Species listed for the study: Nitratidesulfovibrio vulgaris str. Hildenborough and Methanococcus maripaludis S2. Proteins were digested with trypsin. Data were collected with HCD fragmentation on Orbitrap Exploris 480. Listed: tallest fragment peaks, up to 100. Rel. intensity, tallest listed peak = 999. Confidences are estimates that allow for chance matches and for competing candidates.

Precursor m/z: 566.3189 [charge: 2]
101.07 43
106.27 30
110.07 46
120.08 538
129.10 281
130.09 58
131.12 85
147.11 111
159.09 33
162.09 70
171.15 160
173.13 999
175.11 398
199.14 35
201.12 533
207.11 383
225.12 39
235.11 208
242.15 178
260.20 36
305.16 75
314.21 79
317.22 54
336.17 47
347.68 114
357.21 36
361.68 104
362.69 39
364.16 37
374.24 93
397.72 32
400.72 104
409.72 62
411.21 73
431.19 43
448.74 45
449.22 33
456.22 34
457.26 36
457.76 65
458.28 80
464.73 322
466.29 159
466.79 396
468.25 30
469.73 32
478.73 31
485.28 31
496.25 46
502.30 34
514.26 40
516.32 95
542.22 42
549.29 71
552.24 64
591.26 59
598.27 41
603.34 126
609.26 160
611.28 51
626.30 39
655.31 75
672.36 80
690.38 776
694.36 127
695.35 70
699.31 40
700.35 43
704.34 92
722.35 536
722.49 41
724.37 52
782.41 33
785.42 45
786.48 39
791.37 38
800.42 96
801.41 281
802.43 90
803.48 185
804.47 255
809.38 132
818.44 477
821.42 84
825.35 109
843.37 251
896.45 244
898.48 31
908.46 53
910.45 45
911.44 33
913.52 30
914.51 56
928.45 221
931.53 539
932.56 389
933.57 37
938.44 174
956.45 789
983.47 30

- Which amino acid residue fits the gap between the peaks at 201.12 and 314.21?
  The spacing of 113.09 matches leucine or isoleucine (L/I), whose residue mass is 113.08.

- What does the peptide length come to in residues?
  Peptide length = 10 residues.

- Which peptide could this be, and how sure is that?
  #1 SILQSTQNLK, probable, 90%

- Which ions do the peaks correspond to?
  Imm-Q at 101.07, y(1)-H2O+ at 129.10, y(1)-NH3+ at 130.09, y(1)+ at 147.11, a(2)+ at 173.13, b(2)+ at 201.12, y(2)+ at 260.20, b(3)+ at 314.21, y(3)-NH3+ at 357.21, y(3)+ at 374.24, y(7)-H2O++ at 400.72, y(7)++ at 409.72, int STQN at 431.19, y(8)-H2O++ at 457.26, y(8)-NH3++ at 457.76, y(4)-NH3+ at 485.28, y(4)+ at 502.30, y(5)+ at 603.34, y(6)-H2O+ at 672.36, y(6)+ at 690.38, y(7)-H2O+ at 800.42, y(7)-NH3+ at 801.41, y(7)+ at 818.44, y(8)-H2O+ at 913.52, y(8)+ at 931.53

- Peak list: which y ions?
  y1, y2, y3, y4, y5, y6, y7 and y8.